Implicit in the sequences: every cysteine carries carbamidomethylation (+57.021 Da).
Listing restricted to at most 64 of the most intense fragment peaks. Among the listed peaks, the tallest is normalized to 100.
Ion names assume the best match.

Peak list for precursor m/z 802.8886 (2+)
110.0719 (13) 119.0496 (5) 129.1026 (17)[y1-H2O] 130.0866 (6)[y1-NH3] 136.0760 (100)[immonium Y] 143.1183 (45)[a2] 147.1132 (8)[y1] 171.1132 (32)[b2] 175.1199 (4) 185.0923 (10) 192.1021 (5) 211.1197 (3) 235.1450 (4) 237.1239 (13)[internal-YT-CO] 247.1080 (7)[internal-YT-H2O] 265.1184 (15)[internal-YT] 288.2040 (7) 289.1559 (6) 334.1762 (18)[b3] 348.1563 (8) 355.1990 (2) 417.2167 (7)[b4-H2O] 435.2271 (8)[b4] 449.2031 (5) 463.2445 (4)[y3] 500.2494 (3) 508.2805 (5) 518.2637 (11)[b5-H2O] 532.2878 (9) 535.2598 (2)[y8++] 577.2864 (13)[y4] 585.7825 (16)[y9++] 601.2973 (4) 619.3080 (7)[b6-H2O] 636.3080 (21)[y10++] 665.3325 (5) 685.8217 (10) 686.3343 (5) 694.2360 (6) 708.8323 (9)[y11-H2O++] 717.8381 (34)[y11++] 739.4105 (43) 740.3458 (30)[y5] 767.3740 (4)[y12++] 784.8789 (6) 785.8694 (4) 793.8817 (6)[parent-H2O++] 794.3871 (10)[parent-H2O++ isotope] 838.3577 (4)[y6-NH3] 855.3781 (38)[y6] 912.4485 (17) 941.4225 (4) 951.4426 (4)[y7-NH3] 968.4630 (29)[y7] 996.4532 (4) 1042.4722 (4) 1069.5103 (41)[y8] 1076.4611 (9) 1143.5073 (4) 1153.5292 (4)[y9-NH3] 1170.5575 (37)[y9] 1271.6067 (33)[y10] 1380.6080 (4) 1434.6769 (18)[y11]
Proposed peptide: AVYTTTLDYNCRK
Probability correct: 0.99
Mods: only the fixed ones
Monoisotopic mass: 1603.7664 Da
Protein's organism: Homo sapiens
Observed mass: 1603.763 Da
Order not shown by the fragments: C11-R12

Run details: The biological material was derived from Homo sapiens. Sample details: material: cells; extract: HLA class I bound peptides (immunoprecipitation); fraction: SCX fraction 2. Peptide fragmentation: HCD.